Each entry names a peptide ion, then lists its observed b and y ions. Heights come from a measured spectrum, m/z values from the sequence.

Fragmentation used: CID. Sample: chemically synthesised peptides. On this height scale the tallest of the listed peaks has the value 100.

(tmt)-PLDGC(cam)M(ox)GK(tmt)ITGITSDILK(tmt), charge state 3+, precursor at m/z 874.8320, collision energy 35
301.7256 1 y3^2
359.2390 1 y4^2
376.2757 17 y1
440.3070 6 b2
453.2789 1 y6^2
489.3598 10 y2
555.3340 74 b3
588.8555 3 y9^2
602.4438 32 y3
612.3555 2 b4
645.3975 2 y10^2
667.3541 10 b8^2
717.4708 6 y4
723.8961 16 b9^2
772.3861 3 b5
774.4199 8 b10^2
802.9307 13 b11^2
804.5028 12 y5
824.0265 4 y11^2
852.5372 16 y12^2
859.4727 34 b12^2
905.5505 17 y6
909.9965 6 b13^2
919.4215 4 b6
926.0549 1 y13^2
953.5126 6 b14^2
1006.0703 3 y14^2
1011.0260 29 b15^2
1018.6346 6 y7
1034.5809 100 y15^2
1067.5681 13 b16^2
1075.6560 11 y8
1092.0945 14 y16^2
1124.1101 12 b17^2
1148.6365 3 y17^2
1176.7037 14 y9
1289.7878 5 y10
1547.8326 1 b10
1604.8540 1 b11

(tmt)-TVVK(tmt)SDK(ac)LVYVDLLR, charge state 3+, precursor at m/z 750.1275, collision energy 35
331.2179 4 b1
401.2871 26 y3
430.2863 5 b2
443.8099 6 b4^2
487.3260 3 b5^2
495.8028 3 y8^2
516.3140 2 y4
529.3547 4 b3
544.8394 100 b6^2
615.3824 5 y5
629.8922 19 b7^2
686.4342 24 b8^2
735.9684 24 b9^2
778.4457 11 y6
817.5001 22 b10^2
860.5140 8 y12^2
867.0343 9 b11^2
877.5142 10 y7
910.0482 5 y13^2
924.5478 92 b12^2
959.5824 12 y14^2
981.0898 10 b13^2
990.5983 6 y8
1037.6318 9 b14^2
1088.6716 2 b6
1160.7037 30 y9
1275.7307 2 y10
1362.7627 3 y11

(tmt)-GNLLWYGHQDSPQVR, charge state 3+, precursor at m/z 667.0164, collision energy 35
483.7412 55 y8^2
499.2987 23 y4
512.2520 18 y9^2
514.3187 45 b3
585.8165 45 b8^2
586.3307 100 y5
593.7836 41 y10^2
627.4027 86 b4
649.8458 41 b9^2
686.8233 9 y11^2
701.3577 59 y6
707.3593 68 b10^2
743.3653 95 y12^2
750.8753 27 b11^2
799.9073 5 y13^2
813.4821 64 b5
829.4163 77 y7
863.4310 23 b13^2
912.9651 32 b14^2
966.4752 18 y8
976.5453 32 b6
1023.4966 27 y9
1033.5668 45 b7
1170.6257 5 b8
1186.5599 9 y10

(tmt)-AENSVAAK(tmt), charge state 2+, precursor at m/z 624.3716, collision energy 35
301.2073 27 b1
376.2757 89 y1
409.7503 5 y6^2
430.2499 64 b2
447.3128 80 y2
474.2716 5 y7^2
518.3500 100 y3
544.2928 55 b3
617.4184 20 y4
631.3249 36 b4
704.4504 43 y5
730.3933 64 b5
801.4304 75 b6
818.4933 77 y6
872.4675 57 b7
947.5359 43 y7

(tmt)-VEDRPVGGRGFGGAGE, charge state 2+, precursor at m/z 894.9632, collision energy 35
329.2386 8 b1
390.1619 2 y5
432.7016 1 y10^2
458.2812 21 b2
520.2903 2 b8^2
573.3082 100 b3
594.2518 3 y7
598.3409 12 b9^2
608.8127 77 y13^2
626.8516 5 b10^2
666.3262 27 y14^2
700.3858 4 b11^2
728.8965 5 b12^2
729.4092 18 b4
730.8475 6 y15^2
750.3529 4 y8
757.4073 11 b13^2
792.9258 8 b14^2
807.3744 20 y9
821.4366 47 b15^2
826.4620 1 b5
864.3959 62 y10
925.5305 5 b6
963.4643 3 y11
982.5519 4 b7
1039.5734 4 b8
1060.5171 50 y12
1195.6744 3 b9
1216.6182 49 y13
1331.6451 8 y14

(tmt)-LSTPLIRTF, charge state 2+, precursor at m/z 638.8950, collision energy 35
267.1339 6 y2
343.2543 25 b1
423.2350 6 y3
430.2863 16 b2
505.8316 100 b7^2
531.3340 35 b3
536.3191 5 y4
556.3555 24 b8^2
628.3867 1 b4
741.4708 56 b5
746.4559 43 y6
847.5036 20 y7
854.5549 38 b6
934.5356 74 y8